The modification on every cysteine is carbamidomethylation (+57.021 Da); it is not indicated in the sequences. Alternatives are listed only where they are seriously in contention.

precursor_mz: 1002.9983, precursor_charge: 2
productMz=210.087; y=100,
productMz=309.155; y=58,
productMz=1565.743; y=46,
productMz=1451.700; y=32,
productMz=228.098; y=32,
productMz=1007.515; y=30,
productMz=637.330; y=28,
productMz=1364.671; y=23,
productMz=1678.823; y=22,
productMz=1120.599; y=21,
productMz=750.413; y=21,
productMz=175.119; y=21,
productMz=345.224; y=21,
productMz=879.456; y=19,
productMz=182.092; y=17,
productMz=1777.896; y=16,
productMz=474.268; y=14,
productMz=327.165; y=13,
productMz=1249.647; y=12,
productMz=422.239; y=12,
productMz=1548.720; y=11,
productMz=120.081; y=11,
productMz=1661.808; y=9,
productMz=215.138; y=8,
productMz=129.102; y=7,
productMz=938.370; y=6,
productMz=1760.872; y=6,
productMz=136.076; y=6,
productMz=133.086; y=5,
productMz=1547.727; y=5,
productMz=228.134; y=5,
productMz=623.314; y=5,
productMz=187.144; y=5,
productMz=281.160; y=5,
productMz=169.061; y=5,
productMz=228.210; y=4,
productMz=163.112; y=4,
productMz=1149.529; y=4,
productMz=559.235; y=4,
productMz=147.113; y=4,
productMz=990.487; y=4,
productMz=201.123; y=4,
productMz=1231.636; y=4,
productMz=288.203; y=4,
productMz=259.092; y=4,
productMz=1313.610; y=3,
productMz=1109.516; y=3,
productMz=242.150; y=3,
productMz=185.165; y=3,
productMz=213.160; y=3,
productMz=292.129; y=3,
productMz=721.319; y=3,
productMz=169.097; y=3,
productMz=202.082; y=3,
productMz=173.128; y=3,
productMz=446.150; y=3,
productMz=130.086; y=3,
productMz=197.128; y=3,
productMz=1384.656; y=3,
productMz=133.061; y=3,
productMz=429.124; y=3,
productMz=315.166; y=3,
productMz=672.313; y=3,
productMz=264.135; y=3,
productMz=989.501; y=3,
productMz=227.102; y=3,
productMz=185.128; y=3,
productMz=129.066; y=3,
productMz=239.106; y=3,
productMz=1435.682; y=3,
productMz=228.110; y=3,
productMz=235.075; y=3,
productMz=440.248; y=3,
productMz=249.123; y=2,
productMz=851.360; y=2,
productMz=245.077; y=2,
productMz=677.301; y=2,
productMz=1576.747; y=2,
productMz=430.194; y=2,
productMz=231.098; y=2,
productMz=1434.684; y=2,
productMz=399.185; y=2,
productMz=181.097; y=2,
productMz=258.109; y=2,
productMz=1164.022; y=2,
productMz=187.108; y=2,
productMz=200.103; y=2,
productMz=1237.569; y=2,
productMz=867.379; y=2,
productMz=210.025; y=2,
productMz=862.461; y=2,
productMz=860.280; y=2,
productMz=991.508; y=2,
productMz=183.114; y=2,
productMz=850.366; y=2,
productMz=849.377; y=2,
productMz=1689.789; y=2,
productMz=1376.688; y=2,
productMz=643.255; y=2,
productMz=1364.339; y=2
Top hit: (ac)-GQVLNSDELQELYEGLR
Confidence in the match: 70%
Measured neutral mass: 2003.982 Da
Fragment assignments:
immonium Y: 136.076
y_1+: 175.119
int(VL-CO): 185.165
a_2+: 200.103
int(NS): 202.082
b_2-H2O+: 210.087
int(VL): 213.160
b_2+: 228.098
int(QV): 228.134
int(LQ): 242.150
int(DE): 245.077
int(QE): 258.109
y_2+: 288.203
b_3-H2O+: 309.155
int(LNS): 315.166
b_3+: 327.165
y_3+: 345.224
b_4-H2O+: 422.239
int(LNSD): 430.194
b_4+: 440.248
int(NSDE): 446.150
y_4+: 474.268
b_6-H2O+: 623.314
y_5+: 637.330
y_6+: 750.413
b_8-H2O+: 867.379
y_7+: 879.456
y_8-H2O+: 989.501
y_8-NH3+: 990.487
y_8+: 1007.515
b_10-NH3+: 1109.516
y_9+: 1120.599
y_10-H2O+: 1231.636
b_11-H2O+: 1237.569
y_10+: 1249.647
y_11+: 1364.671
y_12-NH3+: 1434.684
y_12-NH3+ iso1: 1435.682
y_12+: 1451.700
y_13-H2O+: 1547.727
y_13-NH3+: 1548.720
y_13+: 1565.743
y_14-NH3+: 1661.808
y_14+: 1678.823
y_15-NH3+: 1760.872
y_15+: 1777.896

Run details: Biological source: Homo sapiens. Recorded for this sample: strain: MOLM-14; material: cells; genotype: NRAS G12C; extract: multiplexed kinase inhibitor bead enrichment. The sample was digested using trypsin. Note that the data were acquired on Q Exactive HF with HCD fragmentation.